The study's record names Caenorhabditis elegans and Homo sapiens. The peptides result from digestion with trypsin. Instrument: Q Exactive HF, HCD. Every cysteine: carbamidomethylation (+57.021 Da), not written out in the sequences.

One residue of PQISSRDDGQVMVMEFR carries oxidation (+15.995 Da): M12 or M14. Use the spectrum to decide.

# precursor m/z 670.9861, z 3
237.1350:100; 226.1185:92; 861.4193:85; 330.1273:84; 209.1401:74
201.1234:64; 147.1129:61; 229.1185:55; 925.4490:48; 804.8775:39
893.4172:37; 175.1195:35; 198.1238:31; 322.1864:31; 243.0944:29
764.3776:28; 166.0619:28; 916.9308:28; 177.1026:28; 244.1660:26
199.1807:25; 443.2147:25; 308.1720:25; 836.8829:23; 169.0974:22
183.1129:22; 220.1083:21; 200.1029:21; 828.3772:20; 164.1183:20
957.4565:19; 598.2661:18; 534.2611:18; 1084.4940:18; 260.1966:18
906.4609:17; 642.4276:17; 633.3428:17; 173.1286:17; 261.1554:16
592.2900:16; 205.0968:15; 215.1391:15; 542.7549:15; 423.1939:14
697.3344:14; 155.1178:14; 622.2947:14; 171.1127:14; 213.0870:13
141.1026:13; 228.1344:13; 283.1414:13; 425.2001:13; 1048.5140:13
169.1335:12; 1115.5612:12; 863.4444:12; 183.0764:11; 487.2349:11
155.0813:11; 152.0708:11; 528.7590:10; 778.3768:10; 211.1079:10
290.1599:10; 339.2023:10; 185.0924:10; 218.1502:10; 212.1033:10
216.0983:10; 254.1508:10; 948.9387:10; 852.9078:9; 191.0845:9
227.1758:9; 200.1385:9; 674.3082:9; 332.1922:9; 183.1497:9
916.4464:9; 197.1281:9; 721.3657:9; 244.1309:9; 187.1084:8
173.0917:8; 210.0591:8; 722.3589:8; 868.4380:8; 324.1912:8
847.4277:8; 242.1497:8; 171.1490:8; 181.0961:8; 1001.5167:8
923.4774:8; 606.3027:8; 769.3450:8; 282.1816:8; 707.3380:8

Localized to M14: PQISSRDDGQVMVM[Oxidation]EFR. The observation of y4 at 598.2661, y5 at 697.3344 and b13++ at 707.3380 is consistent with M14 and inconsistent with M12.

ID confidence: firm
Fragment ions: y1 (175.1195), a2 (198.1238), b2 (226.1185), y2 (322.1864), b3 (339.2023), b10++ (542.7549), b11++ (592.2900), y4 (598.2661), y5 (697.3344), b13++ (707.3380), y6-CH4SO (764.3776), y14-CH4SO++ (804.8775), y6 (828.3772), y14++ (836.8829), y15-CH4SO++ (861.4193), y7-CH4SO (863.4444), y15++ (893.4172), y16-CH4SO++ (925.4490), y16-NH3++ (948.9387), y16++ (957.4565), b10 (1084.4940)